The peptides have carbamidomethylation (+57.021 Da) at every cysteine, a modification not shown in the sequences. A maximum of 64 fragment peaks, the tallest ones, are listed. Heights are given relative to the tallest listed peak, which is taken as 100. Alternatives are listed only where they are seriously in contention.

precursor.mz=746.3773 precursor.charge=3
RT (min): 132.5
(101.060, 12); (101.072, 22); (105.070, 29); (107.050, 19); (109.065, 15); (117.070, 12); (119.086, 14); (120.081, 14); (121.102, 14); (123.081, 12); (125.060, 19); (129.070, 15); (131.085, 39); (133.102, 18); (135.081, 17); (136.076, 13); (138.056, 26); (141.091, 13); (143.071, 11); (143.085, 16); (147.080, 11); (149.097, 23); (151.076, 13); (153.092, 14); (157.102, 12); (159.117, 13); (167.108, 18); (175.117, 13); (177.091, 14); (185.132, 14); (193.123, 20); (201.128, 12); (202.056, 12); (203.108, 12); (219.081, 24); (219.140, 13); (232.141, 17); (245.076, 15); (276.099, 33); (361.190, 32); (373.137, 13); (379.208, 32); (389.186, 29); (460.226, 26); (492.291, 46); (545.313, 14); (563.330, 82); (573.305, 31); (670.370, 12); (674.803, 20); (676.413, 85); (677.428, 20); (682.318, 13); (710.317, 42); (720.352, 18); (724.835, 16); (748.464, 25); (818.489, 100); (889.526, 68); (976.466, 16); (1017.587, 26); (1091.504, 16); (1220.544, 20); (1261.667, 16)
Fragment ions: 101.07 (immonium Q) | 120.08 (immonium F) | 175.12 (y1) | 219.08 (b2) | 232.14 (y2) | 245.08 (internal-DE) | 276.10 (b3) | 361.19 (a4) | 373.14 (internal-QDE) | 379.21 (y3) | 389.19 (b4) | 460.23 (b5) | 492.29 (y4) | 545.31 (a6) | 563.33 (y5) | 573.31 (b6) | 676.41 (y6) | 720.35 (b7) | 818.49 (y8) | 889.53 (y9) | 976.47 (b9) | 1017.59 (y10) | 1091.50 (b10) | 1220.54 (b11) | 1261.67 (y12)
Leading candidate: AM(ox)GIALM(ox)QQDEQAAALALFGR
Probability correct: 0.90
Calculated monoisotopic mass: 2236.0980 Da | Matched intensity: 55% | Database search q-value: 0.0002 | Protein match: Protein PET122, mitochondrial (PET122, P10355) | Protein positions: 174-194 | Organism: Saccharomyces cerevisiae

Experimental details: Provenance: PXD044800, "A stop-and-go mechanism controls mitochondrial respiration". Organism: Saccharomyces cerevisiae. Conditions of this sample: material: mitochondria. Protease for the digest: trypsin. The experiment used Orbitrap Exploris 480 as its mass spectrometer.